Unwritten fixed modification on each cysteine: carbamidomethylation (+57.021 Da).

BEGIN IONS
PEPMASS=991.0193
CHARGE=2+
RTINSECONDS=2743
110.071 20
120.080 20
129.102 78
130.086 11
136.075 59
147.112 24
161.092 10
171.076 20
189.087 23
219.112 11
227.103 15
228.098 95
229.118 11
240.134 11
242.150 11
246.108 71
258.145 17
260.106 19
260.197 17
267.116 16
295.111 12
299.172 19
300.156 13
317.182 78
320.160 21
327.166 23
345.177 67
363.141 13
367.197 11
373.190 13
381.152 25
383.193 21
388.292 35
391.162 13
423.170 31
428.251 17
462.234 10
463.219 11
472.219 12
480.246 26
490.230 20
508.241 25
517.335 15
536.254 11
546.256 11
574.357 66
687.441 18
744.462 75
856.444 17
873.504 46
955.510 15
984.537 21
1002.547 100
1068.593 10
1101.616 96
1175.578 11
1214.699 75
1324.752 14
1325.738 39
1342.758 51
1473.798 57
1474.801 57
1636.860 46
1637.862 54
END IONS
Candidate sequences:
- STGVYMQLVEEGIGEKLK: 0.99
Calculated mass: 1980.0238 Da; Error: +0.1 ppm; Explained intensity: 87%; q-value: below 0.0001; Neutral mass: 1980.024 Da
Peak labels:
ion	m/z
y9	1002.547
y10	1101.616
b3-18	228.098
a4	317.182
y1-18	129.102
y11	1214.699
y7	744.462
b3	246.108
b4	345.177
y5	574.357
Y immonium	136.075
y13 M+1	1474.801
y13	1473.798
y14 M+1	1637.862
y12	1342.758
y14	1636.860
y8	873.504
y12-17	1325.738
y3	388.292
internal YMQ	423.170
a5	480.246
b5	508.241
y1	147.112
b4-18	327.166
b2	189.087
y9-18	984.537
internal GVY	320.160
b5-18	490.230
b2-18	171.076
internal MQ	260.106
y6	687.441
y2	260.197
internal IGEK	428.251
internal EK	258.145
internal YM-28	267.116
y4	517.335
y12-18	1324.752
internal EGI	300.156
internal MQL	373.190
internal YM	295.111
internal YMQL	536.254
internal QL	242.150
internal VE	229.118
internal EK-18	240.134
y1-17	130.086
a2	161.092

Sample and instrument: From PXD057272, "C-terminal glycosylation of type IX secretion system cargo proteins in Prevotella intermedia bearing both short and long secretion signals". Organism: Prevotella intermedia ATCC 25611 = DSM 20706. Conditions of this sample: strain: ATCC 25611; medium: brain-heart infusion and tryptic soy broth with hemin, vitamin K and cysteine; time: 24 h growth. Digestion of the proteins employed trypsin. What were the spectra measured on? Orbitrap Fusion Lumos.